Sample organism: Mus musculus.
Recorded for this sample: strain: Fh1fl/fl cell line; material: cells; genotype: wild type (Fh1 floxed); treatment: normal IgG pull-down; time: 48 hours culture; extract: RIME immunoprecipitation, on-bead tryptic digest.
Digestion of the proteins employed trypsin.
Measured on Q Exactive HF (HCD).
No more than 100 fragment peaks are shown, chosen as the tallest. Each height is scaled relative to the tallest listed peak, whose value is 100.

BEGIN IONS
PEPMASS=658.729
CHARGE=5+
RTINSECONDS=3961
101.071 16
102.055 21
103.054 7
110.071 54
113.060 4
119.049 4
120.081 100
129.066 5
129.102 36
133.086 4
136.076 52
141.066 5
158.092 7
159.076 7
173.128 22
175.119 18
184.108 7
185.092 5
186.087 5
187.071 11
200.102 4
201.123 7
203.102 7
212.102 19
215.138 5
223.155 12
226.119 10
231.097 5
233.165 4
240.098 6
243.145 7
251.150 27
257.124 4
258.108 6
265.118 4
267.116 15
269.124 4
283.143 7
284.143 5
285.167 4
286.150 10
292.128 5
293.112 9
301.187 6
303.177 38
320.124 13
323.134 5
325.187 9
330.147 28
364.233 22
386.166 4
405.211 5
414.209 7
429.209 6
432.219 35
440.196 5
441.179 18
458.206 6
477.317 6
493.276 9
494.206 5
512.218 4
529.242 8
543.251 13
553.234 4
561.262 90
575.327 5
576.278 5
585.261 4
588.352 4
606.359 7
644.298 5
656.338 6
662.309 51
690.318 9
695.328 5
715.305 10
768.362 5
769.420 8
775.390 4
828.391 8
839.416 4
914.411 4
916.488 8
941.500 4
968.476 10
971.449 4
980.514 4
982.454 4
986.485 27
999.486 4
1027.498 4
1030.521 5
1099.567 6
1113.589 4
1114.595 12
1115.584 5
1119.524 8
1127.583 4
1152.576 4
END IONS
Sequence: ADNKFNKEQQNAFYEILHLPNLTEEQR
Posterior probability: 99%
Modifications: none
Formula: C145H221N41O47
Intensity explained: 67%
Bond coverage: 15 of 26
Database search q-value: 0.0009
Organism: Staphylococcus aureus
Residues whose order the peaks leave open: A1-D2, N3-K4, K7-F13, Y14-E15, P20-N21
Annotation:
120.081,immonium F
561.262,y4
110.071,immonium H
136.076,immonium Y
662.309,y5
303.177,y2
432.219,y3
986.485,y8
251.150,internal LH
364.233,internal ILH
102.055,immonium E
212.102,internal PN
175.119,y1
101.071,immonium Q
543.251,y4-H2O
223.155,internal LH-CO
187.071,b2
968.476,y8-H2O
286.150,y2-NH3
293.112,internal YE
690.318,b6
493.276,internal EILH
325.187,internal LPN
414.209,y3-H2O
158.092,y1-NH3
243.145,internal NK
203.102,internal TE-CO
159.076,a2
184.108,internal PN-CO
477.317,internal ILHL
258.108,internal EQ
240.098,internal EQ-H2O
1099.567,y9
429.209,b4
215.138,internal LT
231.097,internal TE
768.362,b13(2+)
644.298,y5-H2O
186.087,internal NA
576.278,b5
775.390,y6
265.118,internal YE-CO
1152.576,b19(2+)
386.166,internal EQQ
914.411,b15(2+)
1027.498,b17(2+)
285.167,y2-H2O
257.124,internal QQ